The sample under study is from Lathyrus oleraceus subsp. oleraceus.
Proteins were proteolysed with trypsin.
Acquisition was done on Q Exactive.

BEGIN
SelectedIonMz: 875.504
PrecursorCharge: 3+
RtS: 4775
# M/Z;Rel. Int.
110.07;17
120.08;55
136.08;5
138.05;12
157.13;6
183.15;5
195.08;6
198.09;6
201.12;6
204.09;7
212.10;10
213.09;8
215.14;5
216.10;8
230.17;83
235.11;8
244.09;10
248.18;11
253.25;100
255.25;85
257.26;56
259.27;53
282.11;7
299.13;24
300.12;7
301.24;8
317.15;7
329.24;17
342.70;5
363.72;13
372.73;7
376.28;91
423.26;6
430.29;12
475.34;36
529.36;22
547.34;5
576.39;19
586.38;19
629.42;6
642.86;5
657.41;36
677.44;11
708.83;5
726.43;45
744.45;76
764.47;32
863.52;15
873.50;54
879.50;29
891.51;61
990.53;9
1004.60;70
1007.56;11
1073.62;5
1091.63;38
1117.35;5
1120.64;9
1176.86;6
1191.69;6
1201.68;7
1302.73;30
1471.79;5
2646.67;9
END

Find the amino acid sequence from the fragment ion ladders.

From precursor m/z 875.504 and charge 3+, the neutral mass comes to 2623.490 Da.

y series, read from the C-terminus, beginning at water plus a proton (19.018):
y1 376.28: +357.26 = K(+229.16)
y2 475.34: +99.06 = V
y3 576.39: +101.05 = T
y4 677.44: +101.05 = T
y5 764.47: +87.03 = S
y6 879.50: +115.03 = D
y7 1007.56: +128.06 = Q
y8 1120.64: +113.08 = L/I
y9 1191.69: +71.05 = A
Beyond the last y ion, up to the whole peptide (MH+): 1432.81 = a gap (residues unknown)

Here is the b series, read from the N-terminus and starting from a proton (1.007):
b1 329.24: +328.23 = V with the terminal +229.16
b2 430.29: +101.05 = T
b3 529.36: +99.07 = V
b4 586.38: +57.02 = G
b5 657.41: +71.03 = A
b6 744.45: +87.04 = S
b7 891.51: +147.06 = F
b8 1004.60: +113.09 = L/I
b9 1091.63: +87.03 = S

Joining the ladders at b 1091.63 and y 1191.69: 342.18 = a gap (could be R + W, in either order)

Partial sequence: [TMT6plex]-VTVGASFLS[342.18]ALQDSTTVK[TMT6plex]. Any L could be I.

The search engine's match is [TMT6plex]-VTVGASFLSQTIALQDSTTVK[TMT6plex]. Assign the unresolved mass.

342.18 = QTI (calculated 342.190)
The whole peptide comes to 2623.484 Da, against 2623.490 measured.

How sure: 99%
Annotation:
- 376.28: y1
- 230.17: whole tag
- 744.45: b6
- 1004.60: b8
- 891.51: b7
- 120.08: immonium F
- 873.50: b7-H2O
- 726.43: b6-H2O
- 1091.63: b9
- 475.34: y2
- 657.41: b5
- 764.47: y5
- 1302.73: b11-H2O
- 879.50: y6
- 299.13: internal SQT-H2O
- 529.36: b3
- 576.39: y3
- 586.38: b4
- 329.24: b1
- 863.52: a7
- 430.29: b2
- 677.44: y4
- 1007.56: y7
- 244.09: internal QD
- 1120.64: y8
- 990.53: y7-NH3
- 216.10: internal SQ
- 301.24: a1
- 1201.68: b10-H2O
- 317.15: internal SQT
- 198.09: internal SQ-H2O
- 629.42: a5
- 1191.69: y9
- 201.12: internal TV
- 1073.62: b9-H2O
- 215.14: internal TI